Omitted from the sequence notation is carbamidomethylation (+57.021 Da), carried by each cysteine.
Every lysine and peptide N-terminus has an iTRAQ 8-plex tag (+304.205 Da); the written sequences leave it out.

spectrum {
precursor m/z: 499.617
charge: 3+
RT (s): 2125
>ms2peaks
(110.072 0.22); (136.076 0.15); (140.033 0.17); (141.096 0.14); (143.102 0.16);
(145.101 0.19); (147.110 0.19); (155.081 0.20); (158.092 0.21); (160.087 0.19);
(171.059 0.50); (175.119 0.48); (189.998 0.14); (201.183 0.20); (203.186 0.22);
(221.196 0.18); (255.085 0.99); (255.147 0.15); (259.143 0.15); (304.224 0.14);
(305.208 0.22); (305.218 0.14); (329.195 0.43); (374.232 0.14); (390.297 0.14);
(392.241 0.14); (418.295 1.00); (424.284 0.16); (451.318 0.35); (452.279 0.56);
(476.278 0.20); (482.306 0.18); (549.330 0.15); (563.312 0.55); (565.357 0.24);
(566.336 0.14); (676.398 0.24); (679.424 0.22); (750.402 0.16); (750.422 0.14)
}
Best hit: LMSNALSTVTR
Conf.: very strong, 99%
Molecular formula: C56[13C]7H113N18[15N]O20S
Calculated monoisotopic mass: 1495.8335 Da
Explained intensity: 31%
Bonds covered: 7 of 10
Species: Mus musculus
Neutral mass: 1495.829 Da
Order taken from the database: S3-N4, T8-T10
Ion assignments: 158.092 -> y1-NH3, 175.119 -> y1, 259.143 -> y2-NH3, 390.297 -> a1, 418.295 -> b1, 476.278 -> y4, 549.330 -> b2, 563.312 -> y5, 676.398 -> y6, 750.422 -> b4

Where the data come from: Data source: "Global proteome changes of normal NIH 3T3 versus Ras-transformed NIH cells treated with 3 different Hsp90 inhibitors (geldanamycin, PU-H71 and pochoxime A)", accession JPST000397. The analysed material came from Mus musculus. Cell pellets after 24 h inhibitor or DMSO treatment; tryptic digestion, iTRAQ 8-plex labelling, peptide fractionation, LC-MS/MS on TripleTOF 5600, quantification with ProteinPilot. Conditions of this sample: material: cultured fibroblast cells; time: 24 h treatment; medium: DMEM with 10% fetal bovine serum; mixed in run: normal NIH-3T3 and Ras-transformed NIH-3T3 cells treated with vehicle (DMSO), geldanamycin, PU-H71 or pochoxime A. The protease used was trypsin. Spectrometer: TripleTOF 5600.